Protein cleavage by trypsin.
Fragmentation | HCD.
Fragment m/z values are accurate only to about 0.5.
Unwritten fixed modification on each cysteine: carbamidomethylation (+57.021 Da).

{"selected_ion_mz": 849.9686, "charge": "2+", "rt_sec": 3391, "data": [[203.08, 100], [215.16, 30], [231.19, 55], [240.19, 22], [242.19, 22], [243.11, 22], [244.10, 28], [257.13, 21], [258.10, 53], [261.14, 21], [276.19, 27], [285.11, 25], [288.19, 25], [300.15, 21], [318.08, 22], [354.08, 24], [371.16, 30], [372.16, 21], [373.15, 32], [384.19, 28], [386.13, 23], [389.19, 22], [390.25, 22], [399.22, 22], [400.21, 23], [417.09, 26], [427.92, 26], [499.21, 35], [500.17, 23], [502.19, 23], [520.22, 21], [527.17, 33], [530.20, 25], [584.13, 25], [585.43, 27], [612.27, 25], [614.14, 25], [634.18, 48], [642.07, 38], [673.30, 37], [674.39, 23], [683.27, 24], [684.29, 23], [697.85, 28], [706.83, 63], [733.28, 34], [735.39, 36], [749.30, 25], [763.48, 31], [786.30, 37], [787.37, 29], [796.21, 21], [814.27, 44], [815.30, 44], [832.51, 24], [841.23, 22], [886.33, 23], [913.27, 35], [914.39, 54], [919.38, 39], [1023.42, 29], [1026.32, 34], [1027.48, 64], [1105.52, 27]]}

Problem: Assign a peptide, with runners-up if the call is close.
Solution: VMEGLFHVIKQEIGV (confidence 0.99)

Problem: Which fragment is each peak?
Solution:
y3	288.19
y6	673.30
y7	786.30
y10^2	585.43
b2	231.19
b5	530.20
b7	814.27
b8	913.27
b9	1026.32
b7-H2O	796.21
a2	203.08
a4	389.19
a5	502.19
b4 or y4	417.09
y11^2 or b11^2	642.07

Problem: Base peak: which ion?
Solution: You are looking at a2 at m/z 203.08, which corresponds to the first 2 residues (VM), charge 1+, minus CO.

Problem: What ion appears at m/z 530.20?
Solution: m/z: 530.20 | Ion: b5 | Description: the first 5 residues (VMEGL), charge 1+

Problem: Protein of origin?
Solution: 3-oxo-glucose-6-phosphate:glutamate aminotransferase (ntdA, O07566), residues 427 to 441.